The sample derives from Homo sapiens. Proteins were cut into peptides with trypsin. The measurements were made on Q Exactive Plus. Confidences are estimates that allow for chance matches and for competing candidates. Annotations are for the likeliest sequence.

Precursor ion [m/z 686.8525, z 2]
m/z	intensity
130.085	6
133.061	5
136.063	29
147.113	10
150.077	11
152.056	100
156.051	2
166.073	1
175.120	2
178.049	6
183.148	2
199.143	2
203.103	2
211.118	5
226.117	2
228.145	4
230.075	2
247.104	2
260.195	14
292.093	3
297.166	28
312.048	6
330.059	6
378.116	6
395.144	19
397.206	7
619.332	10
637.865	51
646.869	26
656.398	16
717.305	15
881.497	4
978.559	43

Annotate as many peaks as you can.
y1 +K = 147.113, y2 +L = 260.195, y6 = 656.398, y8 +PQ = 881.497, y9 +P = 978.559, b2 +AR = 228.145, b3 +S[+79.9663] = 395.144, b6 +PPQ = 717.305, y1-NH3 = 130.085, b2-NH3 = 211.118, b3-H3PO4 = 297.166, b3-NH3 = 378.116, b6-H3PO4 = 619.332, precursor-H3PO4++ = 637.865, int. PQ = 226.117, int. PLGE = 397.206

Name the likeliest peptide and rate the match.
{"ARS[+79.9663]PPQPLGELK": "99%"}

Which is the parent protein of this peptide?
Uncharacterized protein MISP3 (MISP3, Q96FF7), residues 89 to 100.